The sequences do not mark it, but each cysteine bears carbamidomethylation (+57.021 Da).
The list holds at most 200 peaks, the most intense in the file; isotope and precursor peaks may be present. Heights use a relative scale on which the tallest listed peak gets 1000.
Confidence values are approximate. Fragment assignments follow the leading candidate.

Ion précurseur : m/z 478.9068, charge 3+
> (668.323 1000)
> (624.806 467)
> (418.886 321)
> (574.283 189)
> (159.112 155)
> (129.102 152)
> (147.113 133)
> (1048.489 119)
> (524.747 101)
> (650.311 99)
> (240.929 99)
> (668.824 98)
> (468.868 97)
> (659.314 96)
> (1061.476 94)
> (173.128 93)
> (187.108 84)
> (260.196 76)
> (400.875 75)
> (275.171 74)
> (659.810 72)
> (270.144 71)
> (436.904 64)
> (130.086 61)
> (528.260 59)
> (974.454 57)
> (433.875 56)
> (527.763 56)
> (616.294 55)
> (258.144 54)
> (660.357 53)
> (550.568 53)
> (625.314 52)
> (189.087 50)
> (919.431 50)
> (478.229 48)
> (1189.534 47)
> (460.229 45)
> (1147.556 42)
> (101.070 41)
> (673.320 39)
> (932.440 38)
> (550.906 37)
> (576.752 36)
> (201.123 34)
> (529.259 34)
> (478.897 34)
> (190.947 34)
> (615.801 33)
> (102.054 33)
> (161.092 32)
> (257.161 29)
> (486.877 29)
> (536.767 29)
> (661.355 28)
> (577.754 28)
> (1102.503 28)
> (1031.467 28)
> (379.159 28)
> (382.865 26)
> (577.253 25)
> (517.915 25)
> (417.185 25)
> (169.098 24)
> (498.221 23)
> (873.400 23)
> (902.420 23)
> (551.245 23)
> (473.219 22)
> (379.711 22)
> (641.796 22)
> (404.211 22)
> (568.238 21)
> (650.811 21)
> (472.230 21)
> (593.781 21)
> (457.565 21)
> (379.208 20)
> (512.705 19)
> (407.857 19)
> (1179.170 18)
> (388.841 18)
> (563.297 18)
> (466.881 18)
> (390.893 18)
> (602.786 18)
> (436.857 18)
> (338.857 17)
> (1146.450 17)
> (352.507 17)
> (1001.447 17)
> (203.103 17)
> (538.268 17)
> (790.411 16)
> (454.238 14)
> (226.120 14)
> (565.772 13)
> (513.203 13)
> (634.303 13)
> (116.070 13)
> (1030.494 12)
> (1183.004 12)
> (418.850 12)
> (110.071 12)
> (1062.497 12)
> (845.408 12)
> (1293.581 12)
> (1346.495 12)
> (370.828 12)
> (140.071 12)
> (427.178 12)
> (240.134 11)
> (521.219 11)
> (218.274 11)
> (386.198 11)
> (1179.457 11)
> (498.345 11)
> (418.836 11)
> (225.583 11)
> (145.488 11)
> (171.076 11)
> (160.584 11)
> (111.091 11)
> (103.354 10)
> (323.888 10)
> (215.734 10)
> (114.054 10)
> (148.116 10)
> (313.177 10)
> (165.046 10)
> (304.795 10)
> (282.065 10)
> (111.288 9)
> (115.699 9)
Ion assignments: 101.070 -> imm Q, 102.054 -> imm E, 129.102 -> y1-H2O, 130.086 -> y1-NH3, 147.113 -> y1, 148.116 -> y1 isotope, 159.112 -> a2, 161.092 -> internal ST-CO, 169.098 -> b2-H2O, 171.076 -> internal ST-H2O, 173.128 -> internal TV-CO, 187.108 -> b2, 189.087 -> internal ST, 201.123 -> internal TV, 257.161 -> y2-H2O, 258.144 -> y2-NH3, 270.144 -> b3-H2O, 275.171 -> y2, 386.198 -> y3-H2O, 404.211 -> y3, 460.229 -> y7^2, 524.747 -> y8^2, 565.772 -> y9-NH3^2, 574.283 -> y9^2, 615.801 -> y10-H2O^2, 616.294 -> y5-H2O, 624.806 -> y10^2, 634.303 -> y5, 659.314 -> y11-H2O^2, 659.810 -> y11-H2O^2 isotope, 668.323 -> y11^2, 668.824 -> y11^2 isotope, 790.411 -> y6, 902.420 -> y7-NH3, 1031.467 -> y8-NH3, 1048.489 -> y8, 1147.556 -> y9
Leading candidate: VSTVEERTEEQK
Reliability: confident, 99%
Molecular formula: C58H99N17O25; Theoretical neutral mass: 1433.6998 Da; Error: -0.9 ppm; Bonds covered: 10 of 11; Source protein: A-kinase anchor protein 12 (AKAP12, Q02952); Residues: 421-432; Measured neutral mass: 1433.699 Da

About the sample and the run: Sample species: Homo sapiens. The data were collected using HCD fragmentation.